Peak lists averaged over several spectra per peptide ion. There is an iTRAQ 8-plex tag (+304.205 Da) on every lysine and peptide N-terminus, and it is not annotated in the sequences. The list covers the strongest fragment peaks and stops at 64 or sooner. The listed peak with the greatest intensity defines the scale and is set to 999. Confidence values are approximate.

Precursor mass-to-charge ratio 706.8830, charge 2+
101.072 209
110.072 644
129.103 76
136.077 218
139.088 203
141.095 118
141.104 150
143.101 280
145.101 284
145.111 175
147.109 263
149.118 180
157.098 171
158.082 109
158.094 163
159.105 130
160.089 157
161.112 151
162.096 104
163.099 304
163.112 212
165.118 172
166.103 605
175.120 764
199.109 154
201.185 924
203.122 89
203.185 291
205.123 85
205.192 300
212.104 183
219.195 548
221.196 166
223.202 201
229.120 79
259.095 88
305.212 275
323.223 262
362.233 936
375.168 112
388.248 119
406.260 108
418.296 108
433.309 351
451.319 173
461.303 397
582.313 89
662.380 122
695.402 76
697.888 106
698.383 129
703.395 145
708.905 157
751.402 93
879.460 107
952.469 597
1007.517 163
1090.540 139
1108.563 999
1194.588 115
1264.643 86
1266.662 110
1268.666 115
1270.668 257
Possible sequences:
1. GVPNYFGAQR 0.90
Modified residues: only the fixed ones | Chemical formula: C57[13C]7H97N18[15N]O17 | Matched intensity: 28% | Bond coverage: 3 of 9 | Protein's organism: Escherichia coli | Residues the ladder does not order: P3-Q9
Fragment matches:
101.072 209 Imm-Q
110.072 644 ?
129.103 76 ?
136.077 218 Imm-Y
139.088 203 ?
141.095 118 ?
141.104 150 ?
143.101 280 ?
145.101 284 ?
145.111 175 ?
147.109 263 ?
149.118 180 ?
157.098 171 ?
158.082 109 ?
158.094 163 y1-NH3+
159.105 130 ?
160.089 157 ?
161.112 151 ?
162.096 104 ?
163.099 304 ?
163.112 212 ?
165.118 172 ?
166.103 605 ?
175.120 764 y1+
199.109 154 ?
201.185 924 ?
203.122 89 ?
203.185 291 ?
205.123 85 ?
205.192 300 ?
212.104 183 ?
219.195 548 ?
221.196 166 ?
223.202 201 ?
229.120 79 ?
259.095 88 ?
305.212 275 whole tag
323.223 262 ?
362.233 936 b1+
375.168 112 PNY internal
388.248 119 ?
406.260 108 ?
418.296 108 ?
433.309 351 a2+
451.319 173 ?
461.303 397 b2+
582.313 89 ?
662.380 122 ?
695.402 76 ?
697.888 106 parent-H2O++
698.383 129 parent-NH3++
703.395 145 ?
708.905 157 ?
751.402 93 ?
879.460 107 ?
952.469 597 y8+
1007.517 163 ?
1090.540 139 ?
1108.563 999 ?
1194.588 115 ?
1264.643 86 ?
1266.662 110 ?
1268.666 115 ?
1270.668 257 ?

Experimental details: The analysed material came from Escherichia coli. MS/MS fragmentation: HCD.